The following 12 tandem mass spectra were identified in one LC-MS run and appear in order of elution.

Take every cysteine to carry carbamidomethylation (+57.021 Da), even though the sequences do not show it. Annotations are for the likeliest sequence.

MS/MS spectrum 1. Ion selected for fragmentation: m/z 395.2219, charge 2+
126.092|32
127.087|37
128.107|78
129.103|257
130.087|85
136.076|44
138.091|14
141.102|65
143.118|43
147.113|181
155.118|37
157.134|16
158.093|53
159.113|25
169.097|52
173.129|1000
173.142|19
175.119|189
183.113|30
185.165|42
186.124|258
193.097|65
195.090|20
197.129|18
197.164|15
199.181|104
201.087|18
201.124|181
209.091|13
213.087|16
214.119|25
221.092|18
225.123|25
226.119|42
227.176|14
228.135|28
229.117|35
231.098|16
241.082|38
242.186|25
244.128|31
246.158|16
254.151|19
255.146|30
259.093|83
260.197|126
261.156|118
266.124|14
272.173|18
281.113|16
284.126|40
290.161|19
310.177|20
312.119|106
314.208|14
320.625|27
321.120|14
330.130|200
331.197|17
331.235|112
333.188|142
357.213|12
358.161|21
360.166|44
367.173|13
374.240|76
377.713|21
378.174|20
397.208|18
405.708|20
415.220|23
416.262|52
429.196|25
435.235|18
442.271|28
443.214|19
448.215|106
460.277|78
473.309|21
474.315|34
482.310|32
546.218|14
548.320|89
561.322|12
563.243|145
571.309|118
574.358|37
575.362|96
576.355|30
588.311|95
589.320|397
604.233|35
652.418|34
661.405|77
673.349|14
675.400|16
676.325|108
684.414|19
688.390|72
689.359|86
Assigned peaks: y1 147.113 | y2 260.197 | y3 331.235 | y4 460.277 | y5 589.320 | y6 688.390 | b2 201.124 | y1-H2O 129.103 | y1-NH3 130.087 | y2-H2O 242.186 | y3-NH3 314.208 | y4-H2O 442.271 | y5-H2O 571.309 | b2-H2O 183.113 | a2 173.129 | EEA-H2O internal 312.119 | EEA internal 330.130 | VEE internal 358.161 | VEEA internal 429.196 | EEAL internal 443.214
Suggested sequence: TVEEALK (99%)
Elemental formula: C34H60N8O13
Calculated monoisotopic mass: 788.4280 Da
Bond coverage: 6 of 6
Residues whose order the peaks leave open: none

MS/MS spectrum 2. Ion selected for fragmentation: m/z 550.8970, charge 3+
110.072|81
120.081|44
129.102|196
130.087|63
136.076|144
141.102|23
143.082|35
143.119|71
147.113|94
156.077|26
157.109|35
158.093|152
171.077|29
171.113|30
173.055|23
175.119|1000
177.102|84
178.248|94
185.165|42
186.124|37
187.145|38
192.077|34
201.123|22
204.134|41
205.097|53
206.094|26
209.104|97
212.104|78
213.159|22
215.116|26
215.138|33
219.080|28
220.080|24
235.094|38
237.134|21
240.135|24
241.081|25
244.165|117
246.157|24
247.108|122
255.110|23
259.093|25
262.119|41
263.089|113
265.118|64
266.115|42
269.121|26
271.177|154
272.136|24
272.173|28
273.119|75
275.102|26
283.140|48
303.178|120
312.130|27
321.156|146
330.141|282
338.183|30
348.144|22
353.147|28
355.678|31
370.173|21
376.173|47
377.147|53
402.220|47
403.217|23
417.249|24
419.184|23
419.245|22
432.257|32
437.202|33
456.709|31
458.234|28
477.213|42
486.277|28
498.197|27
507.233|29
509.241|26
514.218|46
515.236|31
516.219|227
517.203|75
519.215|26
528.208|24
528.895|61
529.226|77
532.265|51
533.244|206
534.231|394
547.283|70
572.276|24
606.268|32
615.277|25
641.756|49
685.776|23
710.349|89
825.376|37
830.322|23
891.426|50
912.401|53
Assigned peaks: y1 147.113 | y3 432.257 | y4 547.283 | y5 710.349 | y5++ 355.678 | y6 825.376 | y7 912.401 | y7++ 456.709 | y8++ 507.233 | y10++ 615.277 | y1-H2O 129.102 | y1-NH3 130.087 | y10-H2O++ 606.268 | b2-H2O 275.102 | a2 265.118 | Y immonium 136.076
Suggested sequence: EYEESTSDYDREK (90%)
Elemental formula: C68H99N17O31
Calculated monoisotopic mass: 1649.6693 Da
Bond coverage: 8 of 12
Residues whose order the peaks leave open: E1-E3, E4-S5, R11-E12

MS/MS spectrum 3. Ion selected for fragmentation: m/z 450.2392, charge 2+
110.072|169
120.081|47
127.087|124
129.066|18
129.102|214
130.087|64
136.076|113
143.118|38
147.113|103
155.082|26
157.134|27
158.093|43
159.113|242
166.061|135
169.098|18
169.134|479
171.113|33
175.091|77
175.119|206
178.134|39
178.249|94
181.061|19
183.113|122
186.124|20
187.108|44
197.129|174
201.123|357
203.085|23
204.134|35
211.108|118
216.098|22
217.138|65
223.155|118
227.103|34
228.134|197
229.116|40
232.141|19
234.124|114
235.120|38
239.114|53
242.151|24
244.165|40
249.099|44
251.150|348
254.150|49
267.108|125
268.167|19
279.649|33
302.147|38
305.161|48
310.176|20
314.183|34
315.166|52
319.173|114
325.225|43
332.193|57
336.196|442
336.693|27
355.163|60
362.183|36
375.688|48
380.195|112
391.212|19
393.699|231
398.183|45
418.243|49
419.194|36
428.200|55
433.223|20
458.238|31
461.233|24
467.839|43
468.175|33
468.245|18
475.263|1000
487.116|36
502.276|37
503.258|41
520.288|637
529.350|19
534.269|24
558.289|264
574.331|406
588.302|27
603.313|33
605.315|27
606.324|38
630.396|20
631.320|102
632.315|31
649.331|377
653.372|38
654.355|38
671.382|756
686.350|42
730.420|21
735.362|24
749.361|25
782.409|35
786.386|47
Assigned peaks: y1 175.119 | y4 520.288 | y5 649.331 | y6 786.386 | y6++ 393.699 | b2 251.150 | b3 380.195 | y1-NH3 158.093 | y2-NH3 305.161 | y4-H2O 502.276 | y4-NH3 503.258 | y5-H2O 631.320 | b3-H2O 362.183 | a2 223.155 | H immonium 110.072 | F immonium 120.081
Suggested sequence: LHEPTFR (98%)
Elemental formula: C41H62N12O11
Calculated monoisotopic mass: 898.4661 Da
Bond coverage: 4 of 6
Residues whose order the peaks leave open: P4-F6

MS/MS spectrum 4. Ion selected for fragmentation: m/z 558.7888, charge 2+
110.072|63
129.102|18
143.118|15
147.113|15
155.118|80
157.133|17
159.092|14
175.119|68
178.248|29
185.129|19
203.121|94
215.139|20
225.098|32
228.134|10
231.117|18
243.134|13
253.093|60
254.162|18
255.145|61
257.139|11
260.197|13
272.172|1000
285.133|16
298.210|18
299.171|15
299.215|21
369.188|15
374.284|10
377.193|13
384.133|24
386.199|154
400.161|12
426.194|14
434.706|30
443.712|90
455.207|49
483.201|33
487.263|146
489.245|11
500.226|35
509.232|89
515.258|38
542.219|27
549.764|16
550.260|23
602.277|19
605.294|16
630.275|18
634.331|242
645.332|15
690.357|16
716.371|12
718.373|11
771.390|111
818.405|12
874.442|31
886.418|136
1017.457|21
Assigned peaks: y1 175.119 | y8 690.357 | y9 818.405 | b3 228.134 | b4 299.171 | b9 771.390 | a2 143.118
Suggested sequence: GIGAQSSIGGGGR (90%)
Elemental formula: C44H77N17O17
Calculated monoisotopic mass: 1115.5683 Da
Bond coverage: 5 of 12
Residues whose order the peaks leave open: G1-G3, S6-G9
Likely also present: VMDHFTNPR, charge 2, m/z 558.77; its peaks: b2 231.117 | y2 272.172 | b4 483.201 | y4 487.263 | y5 634.331 | y7 886.418 | y8 1017.457

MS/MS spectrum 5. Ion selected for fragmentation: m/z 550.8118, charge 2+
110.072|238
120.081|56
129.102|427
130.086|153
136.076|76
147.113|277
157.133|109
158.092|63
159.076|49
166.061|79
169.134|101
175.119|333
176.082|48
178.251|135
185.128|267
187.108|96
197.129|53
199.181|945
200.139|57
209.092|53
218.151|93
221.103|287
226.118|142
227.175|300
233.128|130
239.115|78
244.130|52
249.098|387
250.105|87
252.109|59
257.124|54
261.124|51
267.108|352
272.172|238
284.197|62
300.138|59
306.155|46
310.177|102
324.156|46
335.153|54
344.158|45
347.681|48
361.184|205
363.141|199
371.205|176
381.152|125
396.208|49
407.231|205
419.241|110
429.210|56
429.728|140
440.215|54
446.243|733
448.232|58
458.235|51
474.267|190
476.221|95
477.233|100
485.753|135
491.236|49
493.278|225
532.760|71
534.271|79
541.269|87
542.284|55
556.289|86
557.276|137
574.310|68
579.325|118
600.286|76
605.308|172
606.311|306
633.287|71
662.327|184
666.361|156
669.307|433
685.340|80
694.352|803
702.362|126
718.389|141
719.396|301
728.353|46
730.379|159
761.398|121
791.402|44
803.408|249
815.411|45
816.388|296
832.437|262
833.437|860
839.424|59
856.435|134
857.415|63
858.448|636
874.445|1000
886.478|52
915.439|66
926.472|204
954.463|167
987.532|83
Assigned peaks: y1 147.113 | y2 218.151 | y4 446.243 | y6 702.362 | y7 803.408 | y8 874.445 | y9 987.532 | b2 227.175 | y1-H2O 129.102 | y1-NH3 130.086 | y2-H2O 200.139 | y5-NH3 557.276 | y6-NH3 685.340 | y8-H2O 856.435 | y8-NH3 857.415 | y9-NH3++ 485.753 | a2 199.181 | PMA internal 300.138 | ATQQ internal 429.210
Suggested sequence: LIATQQPMAK (99%)
Elemental formula: C48H85N13O14S
Calculated monoisotopic mass: 1099.6060 Da
Bond coverage: 7 of 9
Residues whose order the peaks leave open: P7-M8

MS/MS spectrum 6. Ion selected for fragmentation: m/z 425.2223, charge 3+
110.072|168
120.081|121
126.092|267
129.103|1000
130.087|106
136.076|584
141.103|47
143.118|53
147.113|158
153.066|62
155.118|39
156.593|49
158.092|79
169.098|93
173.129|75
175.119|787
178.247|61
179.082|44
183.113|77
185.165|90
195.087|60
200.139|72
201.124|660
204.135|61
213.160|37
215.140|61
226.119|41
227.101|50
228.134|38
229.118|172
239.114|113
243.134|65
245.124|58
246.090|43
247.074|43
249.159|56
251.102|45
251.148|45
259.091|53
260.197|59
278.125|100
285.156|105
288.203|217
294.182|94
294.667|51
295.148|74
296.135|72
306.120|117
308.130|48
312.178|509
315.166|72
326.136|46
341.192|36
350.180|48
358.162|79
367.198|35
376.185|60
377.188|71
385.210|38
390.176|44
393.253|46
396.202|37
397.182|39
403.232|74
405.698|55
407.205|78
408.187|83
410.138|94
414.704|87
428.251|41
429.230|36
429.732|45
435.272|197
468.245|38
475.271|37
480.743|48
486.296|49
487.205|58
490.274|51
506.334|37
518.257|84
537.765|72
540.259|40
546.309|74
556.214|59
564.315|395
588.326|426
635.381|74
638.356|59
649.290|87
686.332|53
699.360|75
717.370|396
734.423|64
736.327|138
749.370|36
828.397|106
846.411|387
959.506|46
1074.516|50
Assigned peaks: y1 175.119 | y2 312.178 | y2++ 156.593 | y4 588.326 | y4++ 294.667 | y5 717.370 | y6 846.411 | y8 1074.516 | y8++ 537.765 | b2 200.139 | b3 315.166 | b4 428.251 | b6 686.332 | y1-NH3 158.092 | y2-NH3 295.148 | y5-H2O 699.360 | y5-H2O++ 350.180 | y6-H2O 828.397 | y6-H2O++ 414.704 | b2-NH3 183.113 | DLE internal 358.162 | DLEE internal 487.205 | H immonium 110.072 | Y immonium 136.076
Suggested sequence: AKDLEEYLHR (99%)
Elemental formula: C56H88N16O18
Calculated monoisotopic mass: 1272.6463 Da
Bond coverage: 7 of 9
Residues whose order the peaks leave open: A1-K2, Y7-L8

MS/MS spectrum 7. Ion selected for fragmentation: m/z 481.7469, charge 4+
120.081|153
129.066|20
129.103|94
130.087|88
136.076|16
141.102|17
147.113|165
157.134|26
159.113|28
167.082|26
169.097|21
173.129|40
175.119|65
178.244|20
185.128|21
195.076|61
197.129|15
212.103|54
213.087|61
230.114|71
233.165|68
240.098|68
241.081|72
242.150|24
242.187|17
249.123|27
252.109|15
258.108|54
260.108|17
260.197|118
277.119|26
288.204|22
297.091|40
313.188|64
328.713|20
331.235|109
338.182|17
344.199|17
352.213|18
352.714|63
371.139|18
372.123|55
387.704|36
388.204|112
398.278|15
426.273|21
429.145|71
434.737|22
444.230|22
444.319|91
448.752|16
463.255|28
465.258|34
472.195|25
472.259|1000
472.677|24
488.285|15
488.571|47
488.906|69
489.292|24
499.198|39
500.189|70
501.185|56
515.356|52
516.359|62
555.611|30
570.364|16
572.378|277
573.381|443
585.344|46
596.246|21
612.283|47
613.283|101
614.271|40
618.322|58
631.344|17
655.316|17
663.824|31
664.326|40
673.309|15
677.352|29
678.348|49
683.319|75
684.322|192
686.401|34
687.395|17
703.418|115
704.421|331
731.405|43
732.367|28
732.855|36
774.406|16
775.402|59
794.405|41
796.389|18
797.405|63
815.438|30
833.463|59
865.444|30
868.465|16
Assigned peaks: y1 175.119 | y5 618.322 | y6 731.405 | y7 868.465 | y7++ 434.737 | y12++ 663.824 | y13+++ 488.571 | y12-NH3++ 655.316 | b3-H2O 344.199 | a2 233.165 | GTA-H2O internal 212.103 | GTA internal 230.114 | TVH internal 338.182 | F immonium 120.081 | y13+++ isotope 488.906 | y12++ isotope 664.326
Suggested sequence: FITVHNGTADHLENISR (90%)
Elemental formula: C83H130N26O27
Calculated monoisotopic mass: 1922.9599 Da
Bond coverage: 6 of 16
Residues whose order the peaks leave open: F1-V4, N6-D10, E13-S16
Likely also present: QEMGALALK, charge 2, m/z 480.76; its peaks: y1 147.113 | b2 258.108 | y2 260.197 | y3 331.235 | y4 444.319 | y5 515.356 | y6 572.378 | y7 703.418

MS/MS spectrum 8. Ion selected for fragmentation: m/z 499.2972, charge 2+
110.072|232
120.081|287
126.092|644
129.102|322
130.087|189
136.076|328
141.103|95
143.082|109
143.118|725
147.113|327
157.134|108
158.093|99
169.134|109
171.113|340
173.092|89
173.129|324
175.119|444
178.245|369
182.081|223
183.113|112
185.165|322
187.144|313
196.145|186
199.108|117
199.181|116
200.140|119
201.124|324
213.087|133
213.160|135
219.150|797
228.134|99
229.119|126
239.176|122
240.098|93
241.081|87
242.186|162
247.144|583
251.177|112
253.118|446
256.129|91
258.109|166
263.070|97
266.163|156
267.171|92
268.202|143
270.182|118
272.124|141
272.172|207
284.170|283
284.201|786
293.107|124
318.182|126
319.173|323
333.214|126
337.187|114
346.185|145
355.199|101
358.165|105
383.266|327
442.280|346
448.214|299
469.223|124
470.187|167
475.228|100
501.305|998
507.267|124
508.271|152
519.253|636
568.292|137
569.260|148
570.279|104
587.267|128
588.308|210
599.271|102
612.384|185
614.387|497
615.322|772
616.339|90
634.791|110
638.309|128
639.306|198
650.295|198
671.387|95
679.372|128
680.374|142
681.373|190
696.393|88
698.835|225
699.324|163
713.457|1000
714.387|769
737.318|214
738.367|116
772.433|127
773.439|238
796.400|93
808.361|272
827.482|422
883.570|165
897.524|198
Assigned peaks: y1 147.113 | y2 284.170 | y5 615.322 | y6 714.387 | y7 827.482 | b2 171.113 | b3 284.201 | b4 383.266 | y1-H2O 129.102 | y1-NH3 130.087 | y2-H2O 266.163 | y6-H2O 696.393 | a2 143.118 | SMIH internal 469.223 | H immonium 110.072
Suggested sequence: GLIVSMIHK (99%)
Elemental formula: C45H80N12O11S
Calculated monoisotopic mass: 996.5790 Da
Bond coverage: 5 of 8
Residues whose order the peaks leave open: G1-L2, S5-I7

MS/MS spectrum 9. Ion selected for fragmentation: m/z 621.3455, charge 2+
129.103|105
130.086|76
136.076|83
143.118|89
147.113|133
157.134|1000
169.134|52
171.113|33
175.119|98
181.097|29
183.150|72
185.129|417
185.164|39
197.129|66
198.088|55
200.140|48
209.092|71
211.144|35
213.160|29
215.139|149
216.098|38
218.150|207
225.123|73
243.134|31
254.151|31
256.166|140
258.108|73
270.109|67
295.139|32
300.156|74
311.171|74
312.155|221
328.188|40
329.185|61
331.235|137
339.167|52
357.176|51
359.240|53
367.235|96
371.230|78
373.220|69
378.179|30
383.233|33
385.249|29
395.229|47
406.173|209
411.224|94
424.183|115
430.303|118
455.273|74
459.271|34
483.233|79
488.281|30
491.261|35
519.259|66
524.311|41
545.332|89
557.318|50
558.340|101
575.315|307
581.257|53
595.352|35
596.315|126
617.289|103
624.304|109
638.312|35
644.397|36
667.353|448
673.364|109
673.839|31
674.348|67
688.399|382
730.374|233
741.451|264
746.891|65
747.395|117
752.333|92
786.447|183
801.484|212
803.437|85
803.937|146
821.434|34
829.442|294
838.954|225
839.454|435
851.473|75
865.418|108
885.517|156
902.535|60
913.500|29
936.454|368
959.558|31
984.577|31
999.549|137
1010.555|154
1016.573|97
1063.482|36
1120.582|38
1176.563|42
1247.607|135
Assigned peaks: y1 175.119 | y3 373.220 | y5 617.289 | y6 730.374 | y7 829.442 | y9 999.549 | b2 243.134 | b3 300.156 | y6-NH3++ 357.176 | b2-H2O 225.123 | b4-H2O 395.229 | a2 215.139
Suggested sequence: ELGIVLEDTPR (90%)
Elemental formula: C54H92N14O19
Calculated monoisotopic mass: 1240.6663 Da
Bond coverage: 7 of 10
Residues whose order the peaks leave open: E1-L2, E7-D8, T9-P10
Likely also present: ALALNRPDPGDPVDVLAK, charge 3, m/z 621.01; its peaks: y1 147.113 | b2 185.129 | y2 218.150 | b3 256.166 | y3 331.235 | y4 430.303 | y5 545.332 | y6 644.397 | y7 741.451 | b8 851.473 | y9 913.500 | y10 1010.555 | b11 1120.582

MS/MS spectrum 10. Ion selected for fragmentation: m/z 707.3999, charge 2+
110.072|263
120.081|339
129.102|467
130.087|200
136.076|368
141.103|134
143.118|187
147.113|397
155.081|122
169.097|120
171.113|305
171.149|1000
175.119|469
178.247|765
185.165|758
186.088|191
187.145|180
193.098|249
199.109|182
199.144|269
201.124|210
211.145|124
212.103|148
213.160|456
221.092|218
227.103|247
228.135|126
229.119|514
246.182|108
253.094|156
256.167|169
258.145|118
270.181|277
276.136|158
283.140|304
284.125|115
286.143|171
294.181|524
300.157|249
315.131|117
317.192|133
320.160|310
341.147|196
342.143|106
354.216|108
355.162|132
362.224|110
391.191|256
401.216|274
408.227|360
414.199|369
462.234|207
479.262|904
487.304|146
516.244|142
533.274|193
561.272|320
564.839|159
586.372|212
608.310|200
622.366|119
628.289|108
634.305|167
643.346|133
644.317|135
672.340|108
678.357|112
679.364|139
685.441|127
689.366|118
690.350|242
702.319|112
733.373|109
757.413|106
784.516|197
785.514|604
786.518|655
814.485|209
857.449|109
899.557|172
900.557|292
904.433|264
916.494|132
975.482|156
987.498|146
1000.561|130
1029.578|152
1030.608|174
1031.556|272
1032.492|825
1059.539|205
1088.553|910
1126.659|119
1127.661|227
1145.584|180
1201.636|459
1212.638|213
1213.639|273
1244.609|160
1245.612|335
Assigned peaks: y1 175.119 | y4 487.304 | y5 586.372 | y6 685.441 | y7 814.485 | y10 1088.553 | y11 1201.636 | b2 213.160 | a2 185.165
Suggested sequence: LVIGGCEVVQLAR (90%)
Elemental formula: C61H108N18O18S
Calculated monoisotopic mass: 1412.7810 Da
Bond coverage: 7 of 12
Residues whose order the peaks leave open: L1-V2, G4-C6, Q10-A12

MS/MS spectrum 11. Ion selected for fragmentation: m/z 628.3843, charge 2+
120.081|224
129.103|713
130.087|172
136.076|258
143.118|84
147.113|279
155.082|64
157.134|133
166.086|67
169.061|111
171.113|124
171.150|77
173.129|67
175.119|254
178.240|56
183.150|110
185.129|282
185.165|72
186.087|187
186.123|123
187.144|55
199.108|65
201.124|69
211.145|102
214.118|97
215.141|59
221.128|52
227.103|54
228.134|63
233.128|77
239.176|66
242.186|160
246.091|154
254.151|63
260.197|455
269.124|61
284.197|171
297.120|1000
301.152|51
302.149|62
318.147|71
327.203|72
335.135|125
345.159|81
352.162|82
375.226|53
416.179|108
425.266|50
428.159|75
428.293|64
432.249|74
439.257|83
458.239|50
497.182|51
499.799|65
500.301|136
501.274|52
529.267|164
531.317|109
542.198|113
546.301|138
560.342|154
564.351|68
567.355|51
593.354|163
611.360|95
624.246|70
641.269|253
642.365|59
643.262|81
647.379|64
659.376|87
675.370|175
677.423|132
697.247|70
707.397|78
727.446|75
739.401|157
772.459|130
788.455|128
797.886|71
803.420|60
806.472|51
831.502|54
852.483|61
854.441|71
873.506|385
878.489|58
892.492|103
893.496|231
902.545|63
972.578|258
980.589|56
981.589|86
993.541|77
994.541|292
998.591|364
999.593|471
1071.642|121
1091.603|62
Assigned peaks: y1 147.113 | y2 260.197 | y3 375.226 | y5 531.317 | y6 659.376 | y7 772.459 | y8 873.506 | y9 972.578 | y10 1071.642 | b2 185.129 | b3 284.197 | y1-H2O 129.103 | y1-NH3 130.087 | y2-H2O 242.186 | a2 157.134
Suggested sequence: LAVVTLQGVDLK (99%)
Elemental formula: C57H102N14O17
Calculated monoisotopic mass: 1254.7547 Da
Bond coverage: 9 of 11
Residues whose order the peaks leave open: L1-A2, G8-V9

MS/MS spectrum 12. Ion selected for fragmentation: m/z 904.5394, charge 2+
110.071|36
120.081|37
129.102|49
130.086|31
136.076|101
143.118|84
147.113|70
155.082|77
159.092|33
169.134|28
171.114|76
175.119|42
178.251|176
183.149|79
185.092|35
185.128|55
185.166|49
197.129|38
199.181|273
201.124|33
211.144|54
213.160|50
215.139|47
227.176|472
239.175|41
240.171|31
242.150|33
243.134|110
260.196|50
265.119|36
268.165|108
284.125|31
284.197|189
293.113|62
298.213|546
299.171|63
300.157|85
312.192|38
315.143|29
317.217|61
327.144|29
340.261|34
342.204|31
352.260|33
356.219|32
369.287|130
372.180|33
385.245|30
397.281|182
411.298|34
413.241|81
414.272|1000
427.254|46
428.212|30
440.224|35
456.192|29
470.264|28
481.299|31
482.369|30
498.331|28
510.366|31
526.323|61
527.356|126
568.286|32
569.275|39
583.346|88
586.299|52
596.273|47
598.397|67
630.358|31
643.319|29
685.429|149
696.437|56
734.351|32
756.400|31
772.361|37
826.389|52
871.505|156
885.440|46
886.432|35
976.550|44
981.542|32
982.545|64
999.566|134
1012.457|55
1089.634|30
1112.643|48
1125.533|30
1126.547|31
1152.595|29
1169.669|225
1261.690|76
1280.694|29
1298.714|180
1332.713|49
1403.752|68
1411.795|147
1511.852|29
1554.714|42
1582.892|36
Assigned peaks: y1 147.113 | y2 260.196 | y3 317.217 | y4 414.272 | y5 527.356 | y6 598.397 | y7 685.429 | y8 871.505 | y9 999.566 | y10 1112.643 | y11 1169.669 | y12 1298.714 | y13 1411.795 | b2 227.176 | b3 298.213 | b4 397.281 | b5 510.366 | b7 696.437 | y1-H2O 129.102 | y1-NH3 130.086 | y8-H2O++ 427.254 | y9-NH3 982.545 | y12-H2O 1280.694 | a2 199.181 | a4 369.287 | a5 482.369 | AV-CO internal 143.118 | PG internal 155.082 | AV internal 171.114 | LP-CO internal 183.149 | LA internal 185.128 | VL-CO internal 185.166 | LP internal 211.144 | VL internal 213.160 | LE-CO internal 215.139 | IQ internal 242.150 | LE internal 243.134 | LPG internal 268.165 | LAV internal 284.197 | GIQ internal 299.171 | LEG internal 300.157 | QW internal 315.143 | VLE internal 342.204 | AVLE internal 413.241 | EGIQ internal 428.212 | W immonium 159.092
Suggested sequence: LLAVLEGIQWSALPGIK (99%)
Elemental formula: C86H142N20O22
Calculated monoisotopic mass: 1807.0608 Da
Bond coverage: 15 of 16
Residues whose order the peaks leave open: none

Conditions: Material from Moorella thermoacetica ATCC 39073 was analysed. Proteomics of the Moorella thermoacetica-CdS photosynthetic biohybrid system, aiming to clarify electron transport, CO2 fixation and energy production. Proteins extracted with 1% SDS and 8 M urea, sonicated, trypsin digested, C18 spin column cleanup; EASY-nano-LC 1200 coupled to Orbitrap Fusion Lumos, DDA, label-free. Recorded for this sample: strain: ATCC 39073. Digestion was done with trypsin. Spectra were acquired by HCD fragmentation; the instrument was Orbitrap Fusion Lumos.